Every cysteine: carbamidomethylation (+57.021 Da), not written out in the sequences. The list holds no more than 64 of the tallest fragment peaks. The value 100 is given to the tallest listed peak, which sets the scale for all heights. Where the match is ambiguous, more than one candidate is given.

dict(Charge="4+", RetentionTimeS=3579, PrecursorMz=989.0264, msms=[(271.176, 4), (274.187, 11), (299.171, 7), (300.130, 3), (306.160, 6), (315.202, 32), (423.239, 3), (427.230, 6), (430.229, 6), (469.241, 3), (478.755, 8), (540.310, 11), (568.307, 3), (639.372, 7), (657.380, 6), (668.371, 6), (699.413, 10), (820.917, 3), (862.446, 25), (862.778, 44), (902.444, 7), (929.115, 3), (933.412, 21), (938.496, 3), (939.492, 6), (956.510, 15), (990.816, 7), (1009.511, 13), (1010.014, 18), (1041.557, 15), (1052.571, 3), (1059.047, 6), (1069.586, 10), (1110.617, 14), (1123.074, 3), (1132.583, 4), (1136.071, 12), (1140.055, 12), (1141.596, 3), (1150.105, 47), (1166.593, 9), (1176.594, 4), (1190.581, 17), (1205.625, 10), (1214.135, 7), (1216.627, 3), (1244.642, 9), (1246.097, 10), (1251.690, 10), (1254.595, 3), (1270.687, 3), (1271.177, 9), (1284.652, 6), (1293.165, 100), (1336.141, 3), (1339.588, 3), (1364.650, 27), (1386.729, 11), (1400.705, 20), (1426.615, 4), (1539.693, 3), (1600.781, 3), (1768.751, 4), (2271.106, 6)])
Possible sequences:
1. LLETTVGNQLLSVPGVSQVTLYGGDERQEQVLVDPAK (fairly high)
Molecular formula: C173H286N46O59 | Mass error: -0.7 ppm | Bonds covered: 13 of 36 | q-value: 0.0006 | Protein's organism: Synechocystis sp. | Residues whose order the peaks leave open: L1-V6, G7-Q9, L11-V13, G15-V16, T20-L21, G23-V33, P35-K37
Assigned peaks: 1293.17 y24^2, 862.78 y24^3+i, 315.20 y3, 862.45 y24^3, 1010.01 y18^2+i, 956.51 b9, 1009.51 y18^2, 540.31 b5-H2O, 1251.69 b12-H2O, 1069.59 b10, 1166.59 y21^2, 1244.64 y23^2, 639.37 b6-H2O, 902.44 y16^2, 1059.05 y19^2, 430.23 y4, 1284.65 y24-NH3^2, 657.38 b6, 568.31 PGVSQV internal, 820.92 y15^2, 938.50 b9-H2O, 469.24 PGVSQ internal, 1123.07 y20^2, 300.13 GNQ internal, 1052.57 b10-NH3

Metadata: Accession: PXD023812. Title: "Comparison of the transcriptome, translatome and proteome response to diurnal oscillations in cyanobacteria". The sample is from Synechocystis sp. PCC 6803 substr. GT-I. Proteolysis was carried out with trypsin. The peptide ions were fragmented by HCD; the mass spectrometer was Q Exactive HF.